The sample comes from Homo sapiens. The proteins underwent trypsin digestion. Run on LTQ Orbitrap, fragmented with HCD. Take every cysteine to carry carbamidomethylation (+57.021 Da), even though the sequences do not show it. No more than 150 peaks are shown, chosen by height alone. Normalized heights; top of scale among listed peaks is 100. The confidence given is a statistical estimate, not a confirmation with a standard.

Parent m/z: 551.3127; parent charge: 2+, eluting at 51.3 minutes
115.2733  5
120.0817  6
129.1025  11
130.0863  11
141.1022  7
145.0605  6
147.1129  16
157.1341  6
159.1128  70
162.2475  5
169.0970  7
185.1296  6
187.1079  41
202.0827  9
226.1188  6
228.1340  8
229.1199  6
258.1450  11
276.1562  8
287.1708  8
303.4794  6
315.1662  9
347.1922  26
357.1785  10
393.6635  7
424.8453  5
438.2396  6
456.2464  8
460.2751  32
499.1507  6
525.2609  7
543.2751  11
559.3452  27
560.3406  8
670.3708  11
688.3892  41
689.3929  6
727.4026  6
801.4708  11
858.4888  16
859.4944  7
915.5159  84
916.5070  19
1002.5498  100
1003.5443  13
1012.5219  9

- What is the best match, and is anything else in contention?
  VSGGLEVLAEK - very high

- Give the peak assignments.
  129.10: y1-H2O
130.09: y1-NH3
145.06: internal SG
147.11: y1
157.13: internal LA-CO
159.11: a2
169.10: b2-H2O
185.13: internal LA
187.11: b2
202.08: internal SGG
226.12: b3-H2O
228.13: internal GGL
229.12: internal EV
258.15: y2-H2O
276.16: y2
315.17: internal SGGL
347.19: y3
357.18: internal GGLE
460.28: y4
525.26: b6-H2O
543.28: b6
559.35: y5
670.37: y6-H2O
688.39: y6
689.39: y6 isotope
801.47: y7
858.49: y8
859.49: y8 isotope
915.52: y9
1002.55: y10
1003.54: y10 isotope

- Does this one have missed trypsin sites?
  None.

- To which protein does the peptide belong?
  Acidic leucine-rich nuclear phosphoprotein 32 family member A (ANP32A, P39687), residues 76 to 86 (shared; other genes: 1).